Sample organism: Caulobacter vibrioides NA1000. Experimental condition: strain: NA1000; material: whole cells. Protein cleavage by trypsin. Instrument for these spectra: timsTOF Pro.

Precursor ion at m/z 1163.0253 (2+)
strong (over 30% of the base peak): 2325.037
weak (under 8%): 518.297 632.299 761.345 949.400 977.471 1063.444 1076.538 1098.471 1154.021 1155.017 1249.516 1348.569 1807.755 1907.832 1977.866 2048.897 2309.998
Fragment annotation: b5 (518.297), y5 (632.299), y6 (761.345), y8 (949.400), b10 (977.471), y9 (1063.444), b11 (1076.538), parent-18(2+) (1154.021), y11 (1249.516), y12 (1348.569), b18 (1807.755), y19 (1977.866), y20 (2048.897), parent (2325.037)
Best hit: LYAAVGSNSNVGENGMENEVDR
Chance of being right: 0.90
Formula: C94H149N29O38S
Theoretical neutral mass: 2324.0339 Da
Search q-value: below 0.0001
Source protein: L-sorbosone dehydrogenase (CCNA_00817, A0A0H3C4N5)
Position in protein: 220-241
Protein's organism: Caulobacter vibrioides
Residues whose order the peaks leave open: L1-Y2, A4-V5, G6-N10, G12-E13, G15-M16, E19-R22